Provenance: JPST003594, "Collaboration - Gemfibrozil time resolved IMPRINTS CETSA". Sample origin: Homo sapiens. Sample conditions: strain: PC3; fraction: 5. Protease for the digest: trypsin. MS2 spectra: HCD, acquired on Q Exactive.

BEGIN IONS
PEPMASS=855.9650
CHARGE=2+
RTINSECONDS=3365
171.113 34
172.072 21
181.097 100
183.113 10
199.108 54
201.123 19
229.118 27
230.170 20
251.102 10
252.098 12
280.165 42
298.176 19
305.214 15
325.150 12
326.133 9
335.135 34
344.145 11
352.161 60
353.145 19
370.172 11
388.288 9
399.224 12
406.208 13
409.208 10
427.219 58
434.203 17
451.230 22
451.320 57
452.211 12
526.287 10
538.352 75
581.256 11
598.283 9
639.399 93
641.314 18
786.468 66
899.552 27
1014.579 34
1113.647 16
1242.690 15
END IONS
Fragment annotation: 451.32 -> y1, 538.35 -> y2, 639.40 -> y3, 786.47 -> y4, 899.55 -> y5, 1014.58 -> y6, 1113.65 -> y7, 1242.69 -> y8, 172.07 -> b2, 370.17 -> b4, 598.28 -> b6, 252.10 -> b3-NH3, 352.16 -> b4-H2O, 353.15 -> b4-NH3, 451.23 -> b5-H2O, 452.21 -> b5-NH3, 581.26 -> b6-NH3, 171.11 -> int. PT-CO, 181.10 -> int. PT-H2O, 183.11 -> int. TV-H2O, 199.11 -> int. PT, 201.12 -> int. TV, 229.12 -> int. VE, 280.17 -> int. PTV-H2O, 298.18 -> int. PTV, 326.13 -> int. EVD-H2O, 344.15 -> int. EVD, 427.22 -> int. PTVE, 526.29 -> int. PTVEV, 641.31 -> int. PTVEVD, 305.21 -> tag ion
Call: GNPTVEVDLFTSK(tmtpro) (firm)
Monoisotopic mass: 1709.9161 Da | Precursor mass error: -0.4 ppm | Backbone bonds with an ion: 10 of 12 | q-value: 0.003 | Protein: Alpha-enolase (ENO1, P06733) | Position in protein: 16-28 | Species: Homo sapiens | Measured neutral mass: 1709.915 Da | Stretches of unproven order: G1-N2, P3-T4